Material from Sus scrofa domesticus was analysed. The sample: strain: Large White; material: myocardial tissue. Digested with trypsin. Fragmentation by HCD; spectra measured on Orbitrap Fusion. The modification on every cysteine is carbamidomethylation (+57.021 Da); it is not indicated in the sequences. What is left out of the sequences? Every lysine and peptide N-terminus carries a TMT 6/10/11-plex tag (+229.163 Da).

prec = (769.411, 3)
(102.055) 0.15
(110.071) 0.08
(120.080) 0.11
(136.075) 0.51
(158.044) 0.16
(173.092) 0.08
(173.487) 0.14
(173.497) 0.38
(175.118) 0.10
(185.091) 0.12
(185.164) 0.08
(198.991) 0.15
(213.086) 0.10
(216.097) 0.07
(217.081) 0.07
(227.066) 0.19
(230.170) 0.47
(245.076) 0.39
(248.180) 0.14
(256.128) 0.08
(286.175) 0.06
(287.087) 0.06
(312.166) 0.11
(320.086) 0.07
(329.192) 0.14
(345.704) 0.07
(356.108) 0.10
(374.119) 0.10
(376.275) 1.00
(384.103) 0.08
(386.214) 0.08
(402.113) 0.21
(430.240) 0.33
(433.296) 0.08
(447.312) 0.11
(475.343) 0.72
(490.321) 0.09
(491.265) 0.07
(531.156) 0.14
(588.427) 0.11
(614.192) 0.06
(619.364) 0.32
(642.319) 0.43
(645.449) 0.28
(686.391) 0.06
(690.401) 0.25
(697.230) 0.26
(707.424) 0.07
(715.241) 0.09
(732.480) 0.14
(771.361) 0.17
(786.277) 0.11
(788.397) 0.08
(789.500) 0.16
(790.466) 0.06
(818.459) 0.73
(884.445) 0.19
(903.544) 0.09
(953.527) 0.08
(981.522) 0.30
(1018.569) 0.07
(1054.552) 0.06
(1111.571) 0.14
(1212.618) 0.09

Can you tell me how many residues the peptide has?
It has 19 residues.

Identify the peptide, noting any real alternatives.
1. FLEAQYLTGGLIEPDTPGR, probability 99%

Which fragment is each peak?
b5+	818.459
imm Y	136.075
whole tag	230.170
y6+	642.319
y4+	430.240
b3+	619.364
b6+	981.522
b4+	690.401
y8+	884.445
y7+	771.361
imm E	102.055
y11+	1111.571
y3+	329.192
imm F	120.080
y3-NH3+	312.166
y1+	175.118
y12+	1212.618
b2+	490.321
a6+	953.527
int. TPG	256.128
int. TGG	216.097
a5+	790.466
y10+	1054.552